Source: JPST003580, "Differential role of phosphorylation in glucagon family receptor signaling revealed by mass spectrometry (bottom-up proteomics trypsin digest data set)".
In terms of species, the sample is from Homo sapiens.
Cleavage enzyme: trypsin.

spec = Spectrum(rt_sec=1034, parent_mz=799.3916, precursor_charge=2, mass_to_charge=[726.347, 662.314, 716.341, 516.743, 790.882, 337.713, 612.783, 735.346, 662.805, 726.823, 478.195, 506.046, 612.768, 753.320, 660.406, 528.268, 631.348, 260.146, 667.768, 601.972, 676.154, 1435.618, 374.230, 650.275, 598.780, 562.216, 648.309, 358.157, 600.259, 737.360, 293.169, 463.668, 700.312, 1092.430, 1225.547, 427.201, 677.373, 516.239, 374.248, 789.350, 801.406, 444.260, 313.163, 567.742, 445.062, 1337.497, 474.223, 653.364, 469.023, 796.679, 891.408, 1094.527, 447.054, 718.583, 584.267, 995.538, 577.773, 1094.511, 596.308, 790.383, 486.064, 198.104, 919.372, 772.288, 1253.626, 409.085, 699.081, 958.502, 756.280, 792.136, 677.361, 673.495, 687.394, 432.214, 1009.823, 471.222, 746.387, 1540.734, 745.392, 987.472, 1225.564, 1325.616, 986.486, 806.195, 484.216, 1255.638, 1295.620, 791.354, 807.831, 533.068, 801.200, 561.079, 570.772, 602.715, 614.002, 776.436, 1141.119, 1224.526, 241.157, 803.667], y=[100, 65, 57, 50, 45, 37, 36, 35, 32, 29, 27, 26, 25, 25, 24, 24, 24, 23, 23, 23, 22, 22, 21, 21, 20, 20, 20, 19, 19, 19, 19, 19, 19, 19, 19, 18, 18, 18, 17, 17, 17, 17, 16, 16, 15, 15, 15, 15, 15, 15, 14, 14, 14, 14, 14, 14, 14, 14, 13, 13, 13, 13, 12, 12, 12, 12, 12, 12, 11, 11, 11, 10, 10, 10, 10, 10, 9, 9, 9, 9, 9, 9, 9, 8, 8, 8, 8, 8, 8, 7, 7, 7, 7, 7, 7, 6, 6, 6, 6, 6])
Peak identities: 374.248 y3 +VQK | 631.348 y5 +QE | 745.392 y6 +N | 995.538 y8 +LH | 1253.626 y10 +EE | 474.223 b3 +[+57.0215]-RME | 716.341 b5 +EL | 427.201 b6++ +H | 484.216 b7++ +N | 1224.526 b9 +QE | 612.768 b9++ | 662.314 b10++ +V | 726.347 b11++ +Q | 790.383 precursor-H2O++ | 790.882 precursor-NH3++ | 471.222 internal NQEV
Peptide: [+57.0215]-RMEELHNQEVQK (50%); RM[+57.0215]EELHNQEVQK (5%)
Measured neutral mass: 1596.769 Da